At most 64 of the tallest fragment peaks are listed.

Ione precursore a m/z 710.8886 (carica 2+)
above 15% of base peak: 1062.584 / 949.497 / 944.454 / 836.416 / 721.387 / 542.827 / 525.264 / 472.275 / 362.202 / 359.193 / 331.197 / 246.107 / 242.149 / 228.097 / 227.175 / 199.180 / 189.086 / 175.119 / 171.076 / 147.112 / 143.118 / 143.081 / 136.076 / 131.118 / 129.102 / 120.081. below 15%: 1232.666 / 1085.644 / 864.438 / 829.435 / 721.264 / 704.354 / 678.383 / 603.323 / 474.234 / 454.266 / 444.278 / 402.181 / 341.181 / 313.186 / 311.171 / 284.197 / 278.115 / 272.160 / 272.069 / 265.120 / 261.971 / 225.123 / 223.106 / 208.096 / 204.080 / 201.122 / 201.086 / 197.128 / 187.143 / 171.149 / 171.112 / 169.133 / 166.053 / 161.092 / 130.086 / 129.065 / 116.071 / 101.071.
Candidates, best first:
1. STGIILDPVYNTK [0.99]
PTMs: none; Error: +1.2 ppm; Bonds covered: 9 of 12; Source protein: Tryptophan synthase beta chain-like PALP domain-containing protein (TRIADDRAFT_53453, B3RP97); Precursor neutral mass: 1419.763 Da
Fragment matches: y1-H2O = 129.10 | y1-NH3 = 130.09 | imm Y = 136.08 | internal GI-CO = 143.12 | y1 = 147.11 | a2 = 161.09 | internal PV-CO = 169.13 | b2-H2O = 171.08 | internal GI = 171.11 | b2 = 189.09 | internal PV = 197.13 | internal II-CO = 199.18 | internal II = 227.18 | b3-H2O = 228.10 | b3 = 246.11 | internal TGI = 272.16 | internal YN = 278.12 | internal GII = 284.20 | a4 = 331.20 | b4-H2O = 341.18 | b4 = 359.19 | y3 = 362.20 | a5 = 444.28 | b5-H2O = 454.27 | b5 = 472.28 | internal PVYN = 474.23 | y4 = 525.26 | y6-NH3 = 704.35 | y6 = 721.39 | y7 = 836.42 | y8 = 949.50 | y9 = 1062.58

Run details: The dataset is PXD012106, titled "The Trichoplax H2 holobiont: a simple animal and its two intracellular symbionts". The biological material was derived from Trichoplax sp. H2. Experimental condition: material: whole animals. Digestion protease: trypsin. How were the spectra acquired? On Q Exactive, using HCD.